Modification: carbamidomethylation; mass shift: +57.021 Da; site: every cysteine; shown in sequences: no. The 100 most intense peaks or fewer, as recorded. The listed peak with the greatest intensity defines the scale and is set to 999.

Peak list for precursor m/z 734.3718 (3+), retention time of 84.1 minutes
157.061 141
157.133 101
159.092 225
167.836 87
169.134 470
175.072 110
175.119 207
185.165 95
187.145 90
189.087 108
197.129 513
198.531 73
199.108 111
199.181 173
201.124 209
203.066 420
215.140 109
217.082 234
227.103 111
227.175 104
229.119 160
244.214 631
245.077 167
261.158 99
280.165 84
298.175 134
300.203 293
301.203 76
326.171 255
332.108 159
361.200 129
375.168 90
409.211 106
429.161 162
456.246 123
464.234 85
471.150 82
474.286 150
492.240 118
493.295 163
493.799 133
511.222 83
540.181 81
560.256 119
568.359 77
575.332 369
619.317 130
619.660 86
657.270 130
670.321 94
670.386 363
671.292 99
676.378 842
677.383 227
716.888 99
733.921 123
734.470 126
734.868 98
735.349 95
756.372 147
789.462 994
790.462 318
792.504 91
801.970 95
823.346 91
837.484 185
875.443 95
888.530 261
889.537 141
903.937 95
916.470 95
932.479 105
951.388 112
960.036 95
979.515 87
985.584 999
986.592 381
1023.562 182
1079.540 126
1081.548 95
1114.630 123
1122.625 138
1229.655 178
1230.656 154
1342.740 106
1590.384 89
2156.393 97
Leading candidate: SDEPVETTLDEPVLTTLWR
Estimated probability: 0.99
PTMs: none; Calculated monoisotopic mass: 2200.0899 Da; Bond coverage: 15 of 18; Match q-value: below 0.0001; Source protein: Protein YIPF (EHI_092140, C4LUX9); Species: Entamoeba histolytica; Observed mass: 2200.094 Da; Order not fixed by the main ion series: S1-D2, V5-E6
Fragment ions:
* 159.09 = immonium W
* 169.13 = internal PV-CO
* 175.07 = a2
* 175.12 = y1
* 187.15 = internal TL-CO
* 197.13 = internal PV
* 199.11 = internal EP-CO
* 201.12 = internal VE-CO
* 203.07 = b2
* 215.14 = internal TL
* 217.08 = internal DE-CO
* 227.10 = internal EP
* 229.12 = internal VE
* 245.08 = internal DE
* 326.17 = internal EPV
* 332.11 = b3
* 361.20 = y2
* 429.16 = b4
* 474.29 = y3
* 493.30 = y8²⁺
* 493.80 = y8²⁺+i
* 575.33 = y4
* 657.27 = b6
* 676.38 = y5
* 677.38 = y5+i
* 789.46 = y6
* 790.46 = y6+i
* 888.53 = y7
* 889.54 = y7+i
* 985.58 = y8
* 986.59 = y8+i
* 1114.63 = y9
* 1229.66 = y10
* 1230.66 = y10+i
* 1342.74 = y11

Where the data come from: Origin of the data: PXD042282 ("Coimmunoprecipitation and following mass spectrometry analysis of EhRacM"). The sample was sourced from Entamoeba histolytica HM-1:IMSS. The sample: strain: HM-1:IMSS; material: trophozoites; genotype: HA-EhRacM overexpression; treatment: DSP crosslinking; medium: BIS medium; extract: anti-HA co-immunoprecipitation eluate. Digestion: trypsin. Instrument: Orbitrap Fusion Lumos.